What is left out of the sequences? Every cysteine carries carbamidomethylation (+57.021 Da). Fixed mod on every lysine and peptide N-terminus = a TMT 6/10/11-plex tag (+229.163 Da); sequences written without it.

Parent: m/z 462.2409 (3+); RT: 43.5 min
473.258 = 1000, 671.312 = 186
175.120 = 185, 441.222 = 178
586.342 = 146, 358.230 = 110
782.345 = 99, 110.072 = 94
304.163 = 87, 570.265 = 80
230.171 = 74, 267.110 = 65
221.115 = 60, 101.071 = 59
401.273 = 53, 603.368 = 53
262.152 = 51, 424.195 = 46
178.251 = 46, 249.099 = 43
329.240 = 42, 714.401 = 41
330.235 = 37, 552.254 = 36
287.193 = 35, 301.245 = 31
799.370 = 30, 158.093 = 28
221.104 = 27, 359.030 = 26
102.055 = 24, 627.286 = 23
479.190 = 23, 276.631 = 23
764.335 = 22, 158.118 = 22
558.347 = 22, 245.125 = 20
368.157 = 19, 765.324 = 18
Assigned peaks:
y1: 175.120
y2: 304.163
y3: 441.222
y3 2+: 221.115
y4: 570.265
y5: 671.312
y6: 799.370
b1: 287.193
b2: 358.230
b3: 473.258
b4: 586.342
b5: 714.401
y1-NH3: 158.093
y3-NH3: 424.195
y4-H2O: 552.254
y4-H2O 2+: 276.631
y6-NH3: 782.345
a2: 330.235
a4: 558.347
int(EH-H2O): 249.099
int(EH): 267.110
int(TEH): 368.157
Imm-Q: 101.071
Imm-E: 102.055
Imm-H: 110.072
cleaved tag: 230.171
Possible peptides:
1. GADLQTEHER (high)
Formula: C54[13C]4H94N17[15N]O21; Monoisotopic mass: 1383.6945 Da; Precursor error: +4.6 ppm; Explained intensity: 86%; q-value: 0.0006; Protein's organism: Desulfitobacterium hafniense

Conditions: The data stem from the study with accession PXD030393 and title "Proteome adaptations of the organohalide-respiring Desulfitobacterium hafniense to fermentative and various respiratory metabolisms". The sample was obtained from Desulfitobacterium hafniense DCB-2. Conditions of this sample: strain: DCB-2; material: cells; extract: OFF-Gel peptide fraction; fraction: 02. Protease for the digest: trypsin. The spectra come from Orbitrap Fusion Lumos, and fragmentation was by HCD.